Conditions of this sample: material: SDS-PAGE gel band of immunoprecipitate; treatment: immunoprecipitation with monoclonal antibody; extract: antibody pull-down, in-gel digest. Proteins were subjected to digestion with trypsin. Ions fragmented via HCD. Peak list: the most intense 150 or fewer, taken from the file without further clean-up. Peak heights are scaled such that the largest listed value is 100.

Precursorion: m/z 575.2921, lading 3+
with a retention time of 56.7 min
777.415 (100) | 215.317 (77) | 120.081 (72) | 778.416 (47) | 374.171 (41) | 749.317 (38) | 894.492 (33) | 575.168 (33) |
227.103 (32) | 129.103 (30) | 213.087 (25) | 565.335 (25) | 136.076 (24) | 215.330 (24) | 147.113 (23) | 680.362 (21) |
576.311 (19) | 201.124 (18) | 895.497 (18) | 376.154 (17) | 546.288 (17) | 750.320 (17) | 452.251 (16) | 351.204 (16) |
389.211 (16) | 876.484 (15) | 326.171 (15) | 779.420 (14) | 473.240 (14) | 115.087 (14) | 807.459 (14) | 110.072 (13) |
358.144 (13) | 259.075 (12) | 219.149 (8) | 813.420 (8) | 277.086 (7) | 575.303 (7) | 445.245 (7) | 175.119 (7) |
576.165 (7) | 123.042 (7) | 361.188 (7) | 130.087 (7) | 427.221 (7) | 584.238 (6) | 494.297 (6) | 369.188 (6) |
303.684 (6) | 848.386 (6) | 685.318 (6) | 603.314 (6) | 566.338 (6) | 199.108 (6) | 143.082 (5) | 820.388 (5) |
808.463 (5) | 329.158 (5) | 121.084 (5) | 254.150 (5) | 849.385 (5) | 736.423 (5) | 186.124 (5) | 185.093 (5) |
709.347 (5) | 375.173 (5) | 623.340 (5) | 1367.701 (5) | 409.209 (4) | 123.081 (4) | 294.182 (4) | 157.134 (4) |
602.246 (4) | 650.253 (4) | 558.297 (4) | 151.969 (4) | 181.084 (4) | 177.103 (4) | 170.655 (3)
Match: EM[Oxidation]VPEFVVPDLTGFK (confidence 99%)
Molecular formula: C80H122N16O24S; Theoretical neutral mass: 1722.8539 Da; Error: +0.4 ppm; Intensity explained: 60%; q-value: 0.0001; Protein: Large ribosomal subunit protein mL41 (MRPL41, Q8IXM3); Position in protein: 55-69; Species: Homo sapiens; Observed mass: 1722.854 Da
Explained peaks: 120.081 is Imm-F, 121.084 is Imm-F iso1, 129.103 is y1-18, 130.087 is y1-17, 147.113 is y1, 199.108 is int(PE-28), 213.087 is b2-64, 227.103 is int(PE), 259.075 is b2-18, 277.086 is b2, 294.182 is y2, 326.171 is int(VPE), 351.204 is y3, 358.144 is b3-18, 374.171 is int(PEF), 375.173 is int(PEF) iso1, 376.154 is b3, 389.211 is y7^2, 409.209 is b4-64, 427.221 is int(PDLT), 452.251 is y4, 473.240 is int(VPEF), 565.335 is y5, 566.338 is y5 iso1, 584.238 is b5-18, 602.246 is b5, 680.362 is y6, 685.318 is b6-64, 749.317 is b6, 750.320 is b6 iso1, 777.415 is y7, 778.416 is y7 iso1, 779.420 is y7 iso2, 820.388 is a7, 848.386 is b7, 849.385 is b7 iso1, 876.484 is y8
Looks chimeric with: AALSALESFLK, 2+, precursor 575.33. Ions: 143.082 is b2, 494.297 is y4, 623.340 is y5, 736.423 is y6, 807.459 is y7, 894.492 is y8